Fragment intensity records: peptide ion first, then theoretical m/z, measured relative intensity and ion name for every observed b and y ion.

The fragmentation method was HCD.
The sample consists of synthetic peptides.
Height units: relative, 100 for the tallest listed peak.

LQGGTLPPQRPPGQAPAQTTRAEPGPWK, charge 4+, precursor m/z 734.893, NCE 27
m/z 147.113 intensiteit 2 = y1
m/z 242.150 intensiteit 24 = b2
m/z 299.171 intensiteit 4 = b3
m/z 356.193 intensiteit 1 = b4
m/z 430.245 intensiteit 1 = y3
m/z 457.241 intensiteit 3 = b5
m/z 570.325 intensiteit 4 = b6
m/z 584.319 intensiteit 6 = y5
m/z 682.361 intensiteit 1 = y19 3+
m/z 713.362 intensiteit 2 = y6
m/z 719.875 intensiteit 3 = y13 2+
m/z 757.398 intensiteit 8 = y21 3+
m/z 784.399 intensiteit 4 = y7
m/z 789.749 intensiteit 100 = y22 3+
m/z 819.423 intensiteit 1 = y15 2+
m/z 827.443 intensiteit 10 = y23 3+
m/z 861.126 intensiteit 3 = y24 3+
m/z 880.133 intensiteit 6 = y25 3+
m/z 892.489 intensiteit 4 = b9
m/z 899.140 intensiteit 54 = y26 3+
m/z 944.987 intensiteit 2 = y18 2+
m/z 1135.593 intensiteit 2 = y21 2+
m/z 1184.120 intensiteit 6 = y22 2+

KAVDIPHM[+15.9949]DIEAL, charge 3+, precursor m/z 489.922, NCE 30
m/z 132.102 intensiteit 100 = y1
m/z 200.139 intensiteit 6 = b2
m/z 203.139 intensiteit 49 = y2
m/z 299.208 intensiteit 5 = b3
m/z 381.219 intensiteit 4 = b7 2+
m/z 414.235 intensiteit 11 = b4
m/z 454.737 intensiteit 5 = b8 2+
m/z 512.250 intensiteit 63 = b9 2+
m/z 527.319 intensiteit 19 = b5
m/z 560.293 intensiteit 2 = y5
m/z 568.792 intensiteit 39 = b10 2+
m/z 633.313 intensiteit 68 = b11 2+
m/z 634.813 intensiteit 3 = y11 2+
m/z 668.832 intensiteit 39 = b12 2+
m/z 761.430 intensiteit 5 = b7
m/z 1023.493 intensiteit 2 = b9

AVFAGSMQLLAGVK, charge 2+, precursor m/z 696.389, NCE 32
m/z 147.113 intensiteit 18 = y1
m/z 171.113 intensiteit 34 = b2
m/z 246.181 intensiteit 3 = y2
m/z 303.203 intensiteit 13 = y3
m/z 318.181 intensiteit 37 = b3
m/z 374.240 intensiteit 26 = y4
m/z 389.218 intensiteit 5 = b4
m/z 430.257 intensiteit 2 = y8 2+
m/z 446.240 intensiteit 2 = b5
m/z 487.324 intensiteit 17 = y5
m/z 502.284 intensiteit 2 = y10 2+
m/z 537.802 intensiteit 1 = y11 2+
m/z 600.408 intensiteit 14 = y6
m/z 611.337 intensiteit 5 = y12 2+
m/z 664.312 intensiteit 1 = b7
m/z 728.466 intensiteit 17 = y7
m/z 792.371 intensiteit 3 = b8
m/z 859.507 intensiteit 22 = y8
m/z 905.455 intensiteit 2 = b9
m/z 946.539 intensiteit 21 = y9
m/z 1003.560 intensiteit 100 = y10
m/z 1074.598 intensiteit 54 = y11
m/z 1146.598 intensiteit 2 = b12
m/z 1221.666 intensiteit 31 = y12